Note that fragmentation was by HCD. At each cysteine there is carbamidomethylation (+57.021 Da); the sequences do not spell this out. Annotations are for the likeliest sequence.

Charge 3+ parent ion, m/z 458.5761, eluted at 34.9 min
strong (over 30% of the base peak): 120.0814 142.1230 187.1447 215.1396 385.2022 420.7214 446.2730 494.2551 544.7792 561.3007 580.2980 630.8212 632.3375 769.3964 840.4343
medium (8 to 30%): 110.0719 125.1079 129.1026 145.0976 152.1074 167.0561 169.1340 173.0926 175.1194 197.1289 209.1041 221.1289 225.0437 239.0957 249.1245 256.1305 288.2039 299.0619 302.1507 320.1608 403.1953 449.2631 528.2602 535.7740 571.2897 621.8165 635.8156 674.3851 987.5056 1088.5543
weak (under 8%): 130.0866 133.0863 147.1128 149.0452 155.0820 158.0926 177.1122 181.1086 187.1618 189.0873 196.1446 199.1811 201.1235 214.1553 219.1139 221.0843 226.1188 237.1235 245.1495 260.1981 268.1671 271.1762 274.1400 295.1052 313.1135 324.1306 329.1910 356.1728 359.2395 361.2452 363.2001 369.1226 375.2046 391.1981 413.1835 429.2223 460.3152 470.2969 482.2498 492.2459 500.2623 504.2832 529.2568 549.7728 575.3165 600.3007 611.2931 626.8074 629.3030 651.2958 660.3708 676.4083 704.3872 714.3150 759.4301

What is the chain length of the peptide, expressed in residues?
Length: 13 residues.

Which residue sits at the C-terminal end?
Arginine, symbol R.

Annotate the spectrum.
  110.0719 imm H
  120.0814 imm F
  145.0976 int TA-CO
  155.0820 int TA-H2O
  158.0926 y1-NH3
  173.0926 int TA
  175.1194 y1
  181.1086 int AH-CO
  187.1447 a2
  197.1289 b2-H2O
  209.1041 int AH
  215.1396 b2
  219.1139 int FA
  221.1289 int TF-CO
  249.1245 int TF
  256.1305 int TAT-H2O
  268.1671 b3-H2O
  271.1762 y2-NH3
  274.1400 int TAT
  288.2039 y2
  302.1507 int ATF-H2O
  320.1608 int ATF
  324.1306 int HAD
  356.1728 int FAH
  359.2395 y3
  385.2022 y7++
  391.1981 int ATFA
  420.7214 y8++
  446.2730 y4
  494.2551 y9++
  535.7740 y10-H2O++
  544.7792 y10++
  561.3007 y5
  571.2897 y11-H2O++
  580.2980 y11++
  621.8165 y12-H2O++
  630.8212 y12++
  632.3375 y6
  769.3964 y7
  840.4343 y8
  987.5056 y9
  1088.5543 y10

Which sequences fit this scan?
LTATFAHADSALR
P(correct): 99%

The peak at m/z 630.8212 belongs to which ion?
At m/z 630.8212: y12++, corresponding to the last 12 residues (TATFAHADSALR), charge 2+.

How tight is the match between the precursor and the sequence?
Referenced to the computed m/z of 458.5772, the error is -2.5 ppm.